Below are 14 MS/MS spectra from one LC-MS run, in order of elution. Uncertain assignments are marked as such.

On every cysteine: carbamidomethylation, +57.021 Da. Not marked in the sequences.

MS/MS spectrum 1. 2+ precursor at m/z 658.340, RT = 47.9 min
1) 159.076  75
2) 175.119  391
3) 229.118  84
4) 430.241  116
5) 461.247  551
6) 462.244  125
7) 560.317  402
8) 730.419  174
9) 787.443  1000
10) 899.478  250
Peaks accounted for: 175.119 is y1 | 461.247 is y4 | 560.317 is y5 | 730.419 is y7 | 787.443 is y8 | 229.118 is b2 | 159.076 is internal SA
Proposed sequence: LDNGQGGLVSAQR with an M+1 precursor 85% / LDN[+0.9840]GQGGLVSAQR 15%
Molecular formula: C53H91N19O20; Theoretical neutral mass: 1313.6688 Da; Observed mass: 1314.665 Da (M+1 peak)

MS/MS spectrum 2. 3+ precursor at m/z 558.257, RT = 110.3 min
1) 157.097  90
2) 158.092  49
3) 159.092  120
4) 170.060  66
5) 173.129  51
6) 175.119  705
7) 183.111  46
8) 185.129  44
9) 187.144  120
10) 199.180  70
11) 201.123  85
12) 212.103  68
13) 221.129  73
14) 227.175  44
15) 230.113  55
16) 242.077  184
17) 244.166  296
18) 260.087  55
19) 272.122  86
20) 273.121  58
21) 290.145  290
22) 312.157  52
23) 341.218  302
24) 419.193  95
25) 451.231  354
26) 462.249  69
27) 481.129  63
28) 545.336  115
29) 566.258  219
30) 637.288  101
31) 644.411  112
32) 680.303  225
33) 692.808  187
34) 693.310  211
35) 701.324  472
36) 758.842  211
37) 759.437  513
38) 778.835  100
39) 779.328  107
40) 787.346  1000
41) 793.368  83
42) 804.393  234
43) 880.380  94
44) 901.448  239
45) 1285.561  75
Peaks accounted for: none made
Proposed sequence: no reliable match
Observed mass: 1671.749 Da

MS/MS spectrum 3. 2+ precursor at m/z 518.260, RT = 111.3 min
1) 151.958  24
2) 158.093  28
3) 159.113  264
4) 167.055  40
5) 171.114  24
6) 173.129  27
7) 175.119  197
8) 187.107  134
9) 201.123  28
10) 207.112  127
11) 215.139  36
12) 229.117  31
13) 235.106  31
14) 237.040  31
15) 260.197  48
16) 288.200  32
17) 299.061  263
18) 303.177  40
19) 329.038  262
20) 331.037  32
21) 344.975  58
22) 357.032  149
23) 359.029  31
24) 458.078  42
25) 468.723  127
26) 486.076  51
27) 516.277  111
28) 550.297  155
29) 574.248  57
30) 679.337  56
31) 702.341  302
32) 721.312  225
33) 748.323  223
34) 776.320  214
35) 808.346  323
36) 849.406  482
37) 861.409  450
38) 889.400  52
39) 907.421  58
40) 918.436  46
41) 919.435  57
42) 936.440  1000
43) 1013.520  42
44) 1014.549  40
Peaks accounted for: 260.197 is y2 | 702.341 is y6 | 849.406 is y7 | 936.440 is y8 | 468.723 is y8++ | 187.107 is b2 | 776.320 is b7 | 889.400 is b8 | 918.436 is y8-H2O | 159.113 is a2 | 748.323 is a7 | 861.409 is a8 | 207.112 is internal SF-CO | 235.106 is internal SF
Proposed sequence: VSFGEYALK with a sodium ion in place of a proton (+21.982 Da) (unlocalised) 90%
Observed mass: 1034.505 Da

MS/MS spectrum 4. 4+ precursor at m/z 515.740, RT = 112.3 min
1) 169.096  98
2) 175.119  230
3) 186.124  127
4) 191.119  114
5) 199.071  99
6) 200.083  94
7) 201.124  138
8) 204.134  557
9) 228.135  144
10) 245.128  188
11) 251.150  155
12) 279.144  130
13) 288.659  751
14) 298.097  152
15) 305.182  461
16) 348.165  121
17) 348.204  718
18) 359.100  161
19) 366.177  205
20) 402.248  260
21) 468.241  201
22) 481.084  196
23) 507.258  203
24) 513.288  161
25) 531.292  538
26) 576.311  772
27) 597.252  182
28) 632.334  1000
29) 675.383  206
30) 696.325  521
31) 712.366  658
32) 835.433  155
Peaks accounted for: 204.134 is y2 | 305.182 is y3 | 468.241 is y4 | 712.366 is y6 | 348.204 is b3 | 576.311 is b5 | 288.659 is b5++ | 675.383 is b6 | 186.124 is y2-H2O | 597.252 is b10-H2O++ | 245.128 is internal PF | 251.150 is internal IH | 298.097 is internal CH | 366.177 is internal HLD
Proposed sequence: PIHLDVCSECHPFYTGK 90%
Molecular formula: C91H134N24O27S2; Theoretical neutral mass: 2058.9292 Da; Observed mass: 2058.931 Da

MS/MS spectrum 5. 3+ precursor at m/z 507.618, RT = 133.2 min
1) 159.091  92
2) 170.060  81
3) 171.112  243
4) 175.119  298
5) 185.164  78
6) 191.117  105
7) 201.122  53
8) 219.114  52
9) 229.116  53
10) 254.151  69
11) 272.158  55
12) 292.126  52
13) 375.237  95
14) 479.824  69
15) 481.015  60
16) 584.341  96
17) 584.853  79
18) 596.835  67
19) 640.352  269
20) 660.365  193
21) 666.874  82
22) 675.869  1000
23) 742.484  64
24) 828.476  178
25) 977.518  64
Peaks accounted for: 175.119 is y1 | 375.237 is y3 | 596.835 is y11++ | 640.352 is y12++ | 675.869 is y13++ | 171.112 is b2 | 201.122 is internal TV
Proposed sequence: AVASAVQIVGLDTVR plus a sodium ion in place of a proton (+21.982 Da), site not determined 40%
Observed mass: 1519.832 Da

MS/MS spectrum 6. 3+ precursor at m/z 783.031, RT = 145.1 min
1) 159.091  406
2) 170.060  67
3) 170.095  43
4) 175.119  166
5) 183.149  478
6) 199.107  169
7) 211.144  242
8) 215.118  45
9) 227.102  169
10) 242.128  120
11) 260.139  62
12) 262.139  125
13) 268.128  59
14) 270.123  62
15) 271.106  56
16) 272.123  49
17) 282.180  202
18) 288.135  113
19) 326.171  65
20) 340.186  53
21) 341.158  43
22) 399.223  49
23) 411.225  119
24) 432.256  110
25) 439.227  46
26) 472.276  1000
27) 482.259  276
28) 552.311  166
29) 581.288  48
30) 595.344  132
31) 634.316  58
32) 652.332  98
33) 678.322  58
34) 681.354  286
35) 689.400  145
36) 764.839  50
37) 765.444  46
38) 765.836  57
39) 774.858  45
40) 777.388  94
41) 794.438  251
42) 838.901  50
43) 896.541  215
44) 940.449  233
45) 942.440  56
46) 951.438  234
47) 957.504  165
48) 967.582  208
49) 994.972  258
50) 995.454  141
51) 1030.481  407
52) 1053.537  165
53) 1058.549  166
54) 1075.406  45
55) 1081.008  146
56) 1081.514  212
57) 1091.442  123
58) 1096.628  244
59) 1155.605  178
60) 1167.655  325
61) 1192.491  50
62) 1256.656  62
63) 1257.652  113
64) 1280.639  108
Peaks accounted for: 175.119 is y1 | 439.227 is y3 | 552.311 is y4 | 681.354 is y5 | 794.438 is y6 | 957.504 is y7 | 1058.549 is y8 | 1155.605 is y9 | 1256.656 is y10 | 951.438 is y16++ | 994.972 is y17++ | 1030.481 is y18++ | 1081.008 is y19++ | 288.135 is b2 | 1091.442 is b10 | 1192.491 is b11 | 942.440 is y16-H2O++ | 270.123 is b2-H2O | 341.158 is b3-H2O | 260.139 is a2 | 159.091 is imm W | 1081.514 is y19++ M+1
Proposed sequence: WTASPENAPDTPTYIELTYR and a sodium ion in place of a proton (+21.982 Da), position not fixed by the fragments 90%
Observed mass: 2346.071 Da

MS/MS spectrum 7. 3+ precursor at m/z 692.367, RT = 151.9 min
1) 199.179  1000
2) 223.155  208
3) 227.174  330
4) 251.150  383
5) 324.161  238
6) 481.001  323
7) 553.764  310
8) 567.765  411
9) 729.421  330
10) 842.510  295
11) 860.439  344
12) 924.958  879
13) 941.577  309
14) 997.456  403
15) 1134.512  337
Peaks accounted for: 729.421 is y8 | 842.510 is y9 | 941.577 is y10 | 860.439 is y17++ | 924.958 is y18++ | 227.174 is b2 | 997.456 is b9 | 1134.512 is b10 | 567.765 is b10++ | 199.179 is a2
Proposed sequence: LLENEAAFSHVIALNVGGAK + a sodium ion in place of a proton (+21.982 Da) (site open) 40%
Observed mass: 2074.079 Da

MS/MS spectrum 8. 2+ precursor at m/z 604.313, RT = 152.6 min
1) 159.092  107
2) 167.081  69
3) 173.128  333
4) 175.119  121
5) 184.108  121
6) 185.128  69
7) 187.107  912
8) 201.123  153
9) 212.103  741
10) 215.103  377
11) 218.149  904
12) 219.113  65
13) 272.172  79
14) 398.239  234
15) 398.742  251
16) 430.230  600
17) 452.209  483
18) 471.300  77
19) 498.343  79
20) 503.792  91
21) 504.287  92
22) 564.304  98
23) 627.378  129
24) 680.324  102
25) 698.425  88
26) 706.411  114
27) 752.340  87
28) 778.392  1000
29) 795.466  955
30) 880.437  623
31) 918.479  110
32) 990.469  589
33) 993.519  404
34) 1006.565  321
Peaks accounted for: 218.149 is y2 | 430.230 is y4 | 680.324 is y6 | 880.437 is y8 | 993.519 is y9 | 215.103 is b2 | 778.392 is b7 | 990.469 is b9 | 201.123 is y2-NH3 | 187.107 is a2
Proposed sequence: DVISLLDPDAK with a sodium ion in place of a proton (+21.982 Da) (unlocalised) 90%
Observed mass: 1206.611 Da

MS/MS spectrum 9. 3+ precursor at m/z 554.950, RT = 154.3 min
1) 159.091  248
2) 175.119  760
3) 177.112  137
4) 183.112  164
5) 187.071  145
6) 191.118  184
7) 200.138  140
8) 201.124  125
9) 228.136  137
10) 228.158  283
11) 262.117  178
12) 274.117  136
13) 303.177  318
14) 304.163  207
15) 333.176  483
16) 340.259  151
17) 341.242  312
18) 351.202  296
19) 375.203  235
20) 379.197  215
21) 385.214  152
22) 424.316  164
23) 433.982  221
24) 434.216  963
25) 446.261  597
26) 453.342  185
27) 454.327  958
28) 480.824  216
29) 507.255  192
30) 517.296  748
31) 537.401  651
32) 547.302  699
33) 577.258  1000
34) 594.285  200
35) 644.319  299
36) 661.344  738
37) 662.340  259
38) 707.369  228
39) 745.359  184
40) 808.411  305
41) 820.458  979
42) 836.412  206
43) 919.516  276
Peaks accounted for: 175.119 is y1 | 303.177 is y2 | 434.216 is y3 | 547.302 is y4 | 661.344 is y5 | 808.411 is y6 | 644.319 is y5-NH3 | 379.197 is b4-NH3 | 507.255 is b5-H2O | 594.285 is b6-H2O | 707.369 is b7-H2O | 836.412 is b8-H2O | 375.203 is internal FNL
Proposed sequence: QPAVESLEFNLMQR with an M+1 precursor 90%
Molecular formula: C72H116N20O23S; Theoretical neutral mass: 1660.8243 Da; Observed mass: 1661.828 Da (M+1 peak)

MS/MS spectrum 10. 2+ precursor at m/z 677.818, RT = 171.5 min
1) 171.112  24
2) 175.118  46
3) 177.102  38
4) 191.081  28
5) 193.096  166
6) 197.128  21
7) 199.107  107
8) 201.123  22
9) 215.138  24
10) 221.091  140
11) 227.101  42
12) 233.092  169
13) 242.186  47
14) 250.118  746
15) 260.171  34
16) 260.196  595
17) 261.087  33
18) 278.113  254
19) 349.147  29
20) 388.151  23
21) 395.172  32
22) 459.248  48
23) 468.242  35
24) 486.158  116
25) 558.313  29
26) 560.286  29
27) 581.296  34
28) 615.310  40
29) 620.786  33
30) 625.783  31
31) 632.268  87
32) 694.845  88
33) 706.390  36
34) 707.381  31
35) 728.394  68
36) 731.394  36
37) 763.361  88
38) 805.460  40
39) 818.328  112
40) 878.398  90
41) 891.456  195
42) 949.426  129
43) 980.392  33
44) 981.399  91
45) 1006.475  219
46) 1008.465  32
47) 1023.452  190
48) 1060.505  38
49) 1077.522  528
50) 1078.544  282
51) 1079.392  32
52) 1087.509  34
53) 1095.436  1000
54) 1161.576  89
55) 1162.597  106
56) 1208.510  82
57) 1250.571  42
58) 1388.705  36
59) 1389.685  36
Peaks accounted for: 260.196 is y2 | 468.242 is y4 | 615.310 is y5 | 728.394 is y6 | 891.456 is y7 | 1006.475 is y8 | 1077.522 is y9 | 278.113 is b2 | 349.147 is b3 | 1095.436 is b9 | 1208.510 is b10 | 242.186 is y2-H2O | 261.087 is b2-NH3 | 250.118 is a2
Proposed sequence: NYADYLFADLK, carrying a sodium ion in place of a proton (+21.982 Da) at an undetermined site 90%
Observed mass: 1353.621 Da

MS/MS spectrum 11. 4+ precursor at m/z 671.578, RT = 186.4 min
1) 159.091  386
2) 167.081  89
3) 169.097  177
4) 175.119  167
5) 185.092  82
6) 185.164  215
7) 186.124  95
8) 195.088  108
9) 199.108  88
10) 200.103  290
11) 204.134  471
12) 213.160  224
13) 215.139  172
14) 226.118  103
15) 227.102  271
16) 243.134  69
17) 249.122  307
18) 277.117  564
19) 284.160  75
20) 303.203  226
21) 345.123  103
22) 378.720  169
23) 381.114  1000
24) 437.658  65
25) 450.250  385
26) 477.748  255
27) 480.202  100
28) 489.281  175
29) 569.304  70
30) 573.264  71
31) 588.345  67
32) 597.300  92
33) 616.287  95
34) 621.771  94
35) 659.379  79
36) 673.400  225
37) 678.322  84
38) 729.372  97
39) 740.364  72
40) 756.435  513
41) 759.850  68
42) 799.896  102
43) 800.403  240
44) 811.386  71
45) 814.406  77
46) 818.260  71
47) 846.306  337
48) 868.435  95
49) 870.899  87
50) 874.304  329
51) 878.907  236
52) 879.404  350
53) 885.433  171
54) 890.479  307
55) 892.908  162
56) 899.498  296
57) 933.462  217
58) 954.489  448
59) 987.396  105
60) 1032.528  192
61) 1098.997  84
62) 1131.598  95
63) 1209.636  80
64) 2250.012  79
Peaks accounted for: 204.134 is y2 | 303.203 is y3 | 489.281 is y4 | 673.400 is y6 | 899.498 is y8 | 450.250 is y8++ | 569.304 is y10++ | 200.103 is b2 | 874.304 is b7 | 987.396 is b8 | 892.908 is b15++ | 186.124 is y2-H2O | 846.306 is a7 | 284.160 is internal PSV | 597.300 is internal PEIAW | 159.091 is imm W
Proposed sequence: AQMNYDLIPSVIYTHPEIAWVGK and a calcium ion in place of two protons (+37.947 Da), position not fixed by the fragments 40%
Observed mass: 2682.283 Da

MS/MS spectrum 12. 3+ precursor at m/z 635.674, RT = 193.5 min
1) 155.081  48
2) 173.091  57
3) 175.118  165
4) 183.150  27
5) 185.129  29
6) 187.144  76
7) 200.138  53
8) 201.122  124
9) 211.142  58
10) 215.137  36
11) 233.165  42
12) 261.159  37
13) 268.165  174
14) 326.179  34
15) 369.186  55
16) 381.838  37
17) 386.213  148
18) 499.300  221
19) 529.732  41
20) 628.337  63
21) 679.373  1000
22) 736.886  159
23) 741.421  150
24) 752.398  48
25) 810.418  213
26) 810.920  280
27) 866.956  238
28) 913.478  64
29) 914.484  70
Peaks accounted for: 175.118 is y1 | 386.213 is y3 | 499.300 is y4 | 628.337 is y5 | 741.421 is y6 | 679.373 is y12++ | 736.886 is y13++ | 810.418 is y14++ | 866.956 is y15++ | 173.091 is b2 | 369.186 is y3-NH3 | 155.081 is b2-H2O | 268.165 is b3-H2O | 183.150 is internal PI-CO | 187.144 is internal TL-CO | 211.142 is internal PI | 215.137 is internal TL | 233.165 is internal LF-CO | 261.159 is internal LF | 810.920 is y14++ M+1
Proposed sequence: ATLFDPIVLGDLELPNR with a sodium ion in place of a proton (+21.982 Da) (unlocalised) 90%
Observed mass: 1904.000 Da

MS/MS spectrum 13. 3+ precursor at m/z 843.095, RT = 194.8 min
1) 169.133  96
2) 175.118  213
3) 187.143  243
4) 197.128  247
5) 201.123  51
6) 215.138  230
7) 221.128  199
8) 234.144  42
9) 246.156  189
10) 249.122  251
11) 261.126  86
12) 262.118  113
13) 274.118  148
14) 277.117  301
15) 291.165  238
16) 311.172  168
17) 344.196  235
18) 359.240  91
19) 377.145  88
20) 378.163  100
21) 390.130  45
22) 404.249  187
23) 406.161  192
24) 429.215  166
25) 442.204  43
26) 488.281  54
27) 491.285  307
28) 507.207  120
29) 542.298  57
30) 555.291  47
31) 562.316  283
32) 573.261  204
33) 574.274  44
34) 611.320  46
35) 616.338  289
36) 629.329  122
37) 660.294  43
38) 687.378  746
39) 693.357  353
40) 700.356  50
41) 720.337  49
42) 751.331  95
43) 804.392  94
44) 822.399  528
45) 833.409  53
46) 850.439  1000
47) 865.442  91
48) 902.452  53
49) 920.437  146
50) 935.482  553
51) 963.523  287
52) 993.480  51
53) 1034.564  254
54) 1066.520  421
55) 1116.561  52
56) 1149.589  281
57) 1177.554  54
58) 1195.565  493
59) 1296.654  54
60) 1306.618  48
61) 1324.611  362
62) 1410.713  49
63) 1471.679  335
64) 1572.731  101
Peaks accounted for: 175.118 is y1 | 246.156 is y2 | 359.240 is y3 | 488.281 is y4 | 616.338 is y5 | 687.378 is y6 | 344.196 is y6++ | 850.439 is y7 | 963.523 is y8 | 1034.564 is y9 | 1149.589 is y10 | 1296.654 is y11 | 1410.713 is y12 | 720.337 is b7 | 1116.561 is b11 | 274.118 is b3-H2O | 442.204 is b5-H2O | 555.291 is b6-H2O | 902.452 is b9-H2O | 311.172 is internal PVN | 377.145 is internal NFD | 429.215 is internal PALM[+15.9949] | 542.298 is internal PALM[+15.9949]L | 573.261 is internal PVNFD | 629.329 is internal PALM[+15.9949]LS
Proposed sequence: GSFPALM[+15.9949]LSPVNFDALYAQEIAR with an M+1 precursor 98%
Molecular formula: C115H176N28O34S; Theoretical neutral mass: 2525.2624 Da; Observed mass: 2526.263 Da (M+1 peak)

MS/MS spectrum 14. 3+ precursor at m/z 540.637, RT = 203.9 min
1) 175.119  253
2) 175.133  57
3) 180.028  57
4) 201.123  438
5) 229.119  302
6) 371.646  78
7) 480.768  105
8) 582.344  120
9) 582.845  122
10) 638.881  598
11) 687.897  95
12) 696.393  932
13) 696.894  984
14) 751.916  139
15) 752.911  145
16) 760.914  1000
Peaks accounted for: none made
Proposed sequence: no peptide assigned
Observed mass: 1618.889 Da

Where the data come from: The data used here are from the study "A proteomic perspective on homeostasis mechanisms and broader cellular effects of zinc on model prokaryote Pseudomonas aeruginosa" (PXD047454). Species: Pseudomonas aeruginosa PAO1. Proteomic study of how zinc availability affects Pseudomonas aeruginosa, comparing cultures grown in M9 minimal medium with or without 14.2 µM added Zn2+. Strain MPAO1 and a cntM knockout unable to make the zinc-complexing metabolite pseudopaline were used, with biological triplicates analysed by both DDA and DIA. The digest was prepared with trypsin. Data were collected on Q Exactive.